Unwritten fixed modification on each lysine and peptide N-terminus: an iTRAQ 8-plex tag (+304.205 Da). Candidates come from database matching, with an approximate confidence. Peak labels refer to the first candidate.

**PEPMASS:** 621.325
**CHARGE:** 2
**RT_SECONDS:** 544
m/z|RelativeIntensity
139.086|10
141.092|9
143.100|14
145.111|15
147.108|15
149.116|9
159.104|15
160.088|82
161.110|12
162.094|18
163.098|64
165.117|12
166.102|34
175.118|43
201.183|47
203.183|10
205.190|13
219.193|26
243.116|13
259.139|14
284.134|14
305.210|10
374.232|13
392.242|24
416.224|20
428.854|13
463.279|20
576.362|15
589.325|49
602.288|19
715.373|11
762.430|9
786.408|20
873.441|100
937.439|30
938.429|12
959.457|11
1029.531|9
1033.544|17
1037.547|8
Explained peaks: 175.12 = y1; 392.24 = b1; 463.28 = b2; 576.36 = b3; 762.43 = b5; 259.14 = y2-17; 416.22 = y4-64; 602.29 = y6-64; 715.37 = y7-64; 786.41 = y8-64; 589.33 = precursor-64^2+; 305.21 = whole tag
Matches: {"SAIGEGM(+15.99)TR": "90%"}
Elemental formula: C43[13C]7H88N15[15N]O18S; Share of listed intensity explained: 28%; Cleavages seen: 5 of 8; Measured neutral mass: 1240.635 Da; Order taken from the database: G4-E5, G6-T8

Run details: Sample organism: Acanthochromis polyacanthus. Conditions of this sample: material: whole brain; time: juvenile, 5 weeks old; extract: protein, tryptic peptides, SCX fractionated; mixed channels: control and elevated CO2 (short-term, long-term, inter-generational) for sensitive and tolerant parental phenotypes. The sample was digested using trypsin. Spectrometer: Q Exactive HF.